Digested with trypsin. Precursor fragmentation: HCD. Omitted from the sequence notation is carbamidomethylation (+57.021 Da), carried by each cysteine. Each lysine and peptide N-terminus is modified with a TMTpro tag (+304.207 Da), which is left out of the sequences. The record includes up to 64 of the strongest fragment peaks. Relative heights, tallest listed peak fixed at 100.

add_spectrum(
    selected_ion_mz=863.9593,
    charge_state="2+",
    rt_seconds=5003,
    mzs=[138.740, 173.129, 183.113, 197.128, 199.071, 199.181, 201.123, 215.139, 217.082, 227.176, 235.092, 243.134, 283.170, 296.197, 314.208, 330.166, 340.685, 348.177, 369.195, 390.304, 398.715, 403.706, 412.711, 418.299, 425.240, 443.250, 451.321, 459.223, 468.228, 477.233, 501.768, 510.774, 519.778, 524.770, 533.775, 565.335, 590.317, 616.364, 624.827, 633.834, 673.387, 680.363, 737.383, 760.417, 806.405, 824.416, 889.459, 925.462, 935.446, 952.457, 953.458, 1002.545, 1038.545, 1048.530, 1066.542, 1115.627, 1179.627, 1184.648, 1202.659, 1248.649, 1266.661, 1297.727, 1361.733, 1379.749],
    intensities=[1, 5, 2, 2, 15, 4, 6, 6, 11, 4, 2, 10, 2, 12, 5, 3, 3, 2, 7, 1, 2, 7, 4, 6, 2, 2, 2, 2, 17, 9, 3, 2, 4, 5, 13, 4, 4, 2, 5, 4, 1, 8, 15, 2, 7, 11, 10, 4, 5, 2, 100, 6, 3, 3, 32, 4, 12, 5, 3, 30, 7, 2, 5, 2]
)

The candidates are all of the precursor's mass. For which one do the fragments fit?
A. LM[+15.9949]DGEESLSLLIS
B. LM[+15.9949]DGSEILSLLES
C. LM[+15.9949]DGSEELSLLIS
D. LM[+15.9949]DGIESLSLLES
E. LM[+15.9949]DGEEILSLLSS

LM[+15.9949]DGSEILSLLES, listed as B. How many b and y ions does each candidate match? 4 for A, 12 for B, 6 for C, 10 for D and 4 for E.

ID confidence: firm
Identified fragments:
int(LS-CO)	173.129
int(LS-H2O)	183.113
int(IL-CO)	199.181
int(LS)	201.123
int(EI-CO)	215.139
y2-H2O	217.082
int(IL)	227.176
y2	235.092
int(EI)	243.134
int(ILS-H2O)	296.197
int(ILS)	314.208
y3-H2O	330.166
y3	348.177
a1	390.304
b1	418.299
y4-H2O	443.250
b2	565.335
b3-CH4SO	616.364
b4-CH4SO	673.387
b3	680.363
b4	737.383
b5-CH4SO	760.417
b5-H2O	806.405
b5	824.416
b6-CH4SO	889.459
a6	925.462
b6-H2O	935.446
b6	953.458
b7-CH4SO	1002.545
a7	1038.545
b7-H2O	1048.530
b7	1066.542
b8-CH4SO	1115.627
b8	1179.627
b9-CH4SO	1202.659
b9-H2O	1248.649
b9	1266.661
b10-H2O	1361.733
b10	1379.749